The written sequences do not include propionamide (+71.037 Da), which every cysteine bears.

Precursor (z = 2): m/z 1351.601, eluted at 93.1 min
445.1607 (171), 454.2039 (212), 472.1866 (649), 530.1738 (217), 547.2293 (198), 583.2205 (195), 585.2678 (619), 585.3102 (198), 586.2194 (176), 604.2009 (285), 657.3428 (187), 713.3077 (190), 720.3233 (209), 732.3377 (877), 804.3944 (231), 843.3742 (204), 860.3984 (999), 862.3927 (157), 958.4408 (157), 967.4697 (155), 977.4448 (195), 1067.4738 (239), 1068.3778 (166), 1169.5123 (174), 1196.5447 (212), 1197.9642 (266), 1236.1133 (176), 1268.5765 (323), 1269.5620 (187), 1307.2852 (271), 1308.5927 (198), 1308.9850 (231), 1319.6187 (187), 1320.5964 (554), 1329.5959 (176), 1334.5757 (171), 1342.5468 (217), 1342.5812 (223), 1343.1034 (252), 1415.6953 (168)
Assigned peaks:
ion	m/z
y7	804.3944
b4	472.1866
b5	585.2678
b6	732.3377
b7	860.3984
y12-CH4SO	1334.5757
b7-NH3	843.3742
parent-H2O²⁺	1342.5812
parent-NH3²⁺	1343.1034
Leading candidate: CPEALFQPSFLGM[Oxidation]ESCGIHETTF
Assignment confidence: about even
Measured neutral mass: 2701.187 Da

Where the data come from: The sample material stems from Homo sapiens. Enzyme: trypsin. Spectra from timsTOF Pro.